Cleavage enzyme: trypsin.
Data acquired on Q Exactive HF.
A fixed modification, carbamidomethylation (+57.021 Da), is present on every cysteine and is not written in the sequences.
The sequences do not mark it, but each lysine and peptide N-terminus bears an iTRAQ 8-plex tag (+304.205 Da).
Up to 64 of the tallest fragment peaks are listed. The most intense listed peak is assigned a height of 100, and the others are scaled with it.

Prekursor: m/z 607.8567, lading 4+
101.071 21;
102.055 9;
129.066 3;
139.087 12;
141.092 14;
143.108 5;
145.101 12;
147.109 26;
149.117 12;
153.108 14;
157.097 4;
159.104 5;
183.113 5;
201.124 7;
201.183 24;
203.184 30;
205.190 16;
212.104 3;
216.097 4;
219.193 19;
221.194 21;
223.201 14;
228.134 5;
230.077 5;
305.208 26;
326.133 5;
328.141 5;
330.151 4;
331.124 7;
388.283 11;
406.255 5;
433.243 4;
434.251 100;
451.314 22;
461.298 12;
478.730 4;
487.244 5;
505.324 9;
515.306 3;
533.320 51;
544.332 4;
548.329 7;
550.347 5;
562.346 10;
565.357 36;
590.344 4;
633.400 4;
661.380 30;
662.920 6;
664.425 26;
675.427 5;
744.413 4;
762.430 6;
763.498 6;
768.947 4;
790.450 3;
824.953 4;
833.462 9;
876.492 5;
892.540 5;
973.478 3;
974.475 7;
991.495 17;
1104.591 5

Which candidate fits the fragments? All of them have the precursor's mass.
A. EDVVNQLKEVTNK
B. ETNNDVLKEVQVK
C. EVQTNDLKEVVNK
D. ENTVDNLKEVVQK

Choice C, EVQTNDLKEVVNK. Ion types: b and y; matched: 3 for A, 2 for B, 14 for C and 2 for D.

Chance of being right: 0.99
Peak assignments: immonium Q 101.071, immonium E 102.055, int TN 216.097, int VQ 228.134, int ND 230.077, cleaved tag 305.208, int TND 331.124, a(1)+ 406.255, b(1)+ 434.251, y(1)+ 451.314, a(2)+ 505.324, b(2)-H2O+ 515.306, b(2)+ 533.320, y(2)-NH3+ 548.329, int KE 562.346, y(2)+ 565.357, b(3)+ 661.380, y(6)++ 662.920, y(3)+ 664.425, int LKE 675.427, b(4)-H2O+ 744.413, b(4)+ 762.430, y(4)+ 763.498, b(8)++ 768.947, b(9)-NH3++ 824.953, b(9)++ 833.462, y(5)+ 892.540, b(6)-H2O+ 973.478, b(6)-NH3+ 974.475, b(6)+ 991.495, b(7)+ 1104.591